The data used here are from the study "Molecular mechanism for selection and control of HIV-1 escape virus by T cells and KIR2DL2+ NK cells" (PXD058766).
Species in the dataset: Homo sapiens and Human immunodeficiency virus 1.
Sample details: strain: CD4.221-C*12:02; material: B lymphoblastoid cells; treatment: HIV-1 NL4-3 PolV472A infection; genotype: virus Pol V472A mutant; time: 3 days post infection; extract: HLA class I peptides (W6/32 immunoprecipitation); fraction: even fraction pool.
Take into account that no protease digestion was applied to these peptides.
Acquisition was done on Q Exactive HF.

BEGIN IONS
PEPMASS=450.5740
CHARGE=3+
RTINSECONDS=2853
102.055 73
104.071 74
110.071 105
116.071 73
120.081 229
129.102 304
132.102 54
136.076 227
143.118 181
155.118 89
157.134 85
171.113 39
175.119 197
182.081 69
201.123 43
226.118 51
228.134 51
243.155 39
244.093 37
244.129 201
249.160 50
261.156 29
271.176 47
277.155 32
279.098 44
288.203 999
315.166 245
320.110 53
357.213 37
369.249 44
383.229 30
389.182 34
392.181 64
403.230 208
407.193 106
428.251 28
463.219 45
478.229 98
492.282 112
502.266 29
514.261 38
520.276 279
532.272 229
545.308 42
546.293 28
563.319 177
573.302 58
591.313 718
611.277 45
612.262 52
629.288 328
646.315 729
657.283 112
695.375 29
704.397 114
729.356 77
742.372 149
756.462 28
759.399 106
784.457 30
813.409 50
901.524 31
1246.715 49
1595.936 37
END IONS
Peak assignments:
| m/z | ion |
|---|---|
| 175.119 | y1 +R |
| 288.203 | y2 +L |
| 403.230 | y3 +D |
| 532.272 | y4 +E |
| 646.315 | y5 +N |
| 759.399 | y6 +L |
| 244.129 | b2 +KD |
| 407.193 | b3 +Y |
| 520.276 | b4 +I |
| 591.313 | b5 +A |
| 704.397 | b6 +L |
| 271.176 | y2-NH3 |
| 514.261 | y4-H2O |
| 629.288 | y5-NH3 |
| 742.372 | y6-NH3 |
| 813.409 | y7-NH3 |
| 226.118 | b2-H2O |
| 389.182 | b3-H2O |
| 502.266 | b4-H2O |
| 573.302 | b5-H2O |
| 492.282 | a4 |
| 563.319 | a5 |
| 228.134 | int. LN |
| 244.093 | int. NE |
| 249.160 | int. YI-CO |
| 277.155 | int. YI |
| 279.098 | int. DY |
| 392.181 | int. DYI |
| 463.219 | int. DYIA |
| 102.055 | E immonium |
| 136.076 | Y immonium |
Proposed peptide: KDYIALNEDLR (50%) / KDYLALNEDLR (50%)
The I/L forms fit the peaks equally well.